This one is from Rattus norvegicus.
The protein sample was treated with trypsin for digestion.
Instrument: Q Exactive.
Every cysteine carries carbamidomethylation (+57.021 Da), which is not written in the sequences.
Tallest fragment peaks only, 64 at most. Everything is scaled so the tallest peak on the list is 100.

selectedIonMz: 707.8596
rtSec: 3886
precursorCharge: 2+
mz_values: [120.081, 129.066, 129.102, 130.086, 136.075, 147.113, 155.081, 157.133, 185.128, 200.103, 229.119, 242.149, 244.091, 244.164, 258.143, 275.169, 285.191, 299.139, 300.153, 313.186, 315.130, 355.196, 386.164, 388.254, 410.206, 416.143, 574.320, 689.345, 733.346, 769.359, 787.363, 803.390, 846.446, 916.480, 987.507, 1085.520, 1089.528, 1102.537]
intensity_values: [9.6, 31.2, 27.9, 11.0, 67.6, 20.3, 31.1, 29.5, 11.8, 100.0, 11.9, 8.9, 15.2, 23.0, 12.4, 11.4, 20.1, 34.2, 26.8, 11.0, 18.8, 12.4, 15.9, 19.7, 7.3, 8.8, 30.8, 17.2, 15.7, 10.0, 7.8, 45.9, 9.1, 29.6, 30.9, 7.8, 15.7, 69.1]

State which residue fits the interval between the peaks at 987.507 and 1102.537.
The separation is 115.030, consistent with aspartate (D) at residue mass 115.027.

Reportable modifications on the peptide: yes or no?
Modifications to report: none.

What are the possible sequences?
GAAIDALNDGELQK
Estimated confidence: 0.99

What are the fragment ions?
b2 at 129.07 | y1-18 at 129.10 | y1-17 at 130.09 | y1 at 147.11 | internal AI-28 at 157.13 | internal AI at 185.13 | b3 at 200.10 | internal ID at 229.12 | internal LQ at 242.15 | y2-17 at 258.14 | y2 at 275.17 | a4 at 285.19 | internal AID at 300.15 | b4 at 313.19 | y3 at 388.25 | b5-18 at 410.21 | internal NDGE at 416.14 | y5 at 574.32 | y6 at 689.35 | y7 at 803.39 | y8 at 916.48 | y9 at 987.51 | y10-17 at 1085.52 | y10 at 1102.54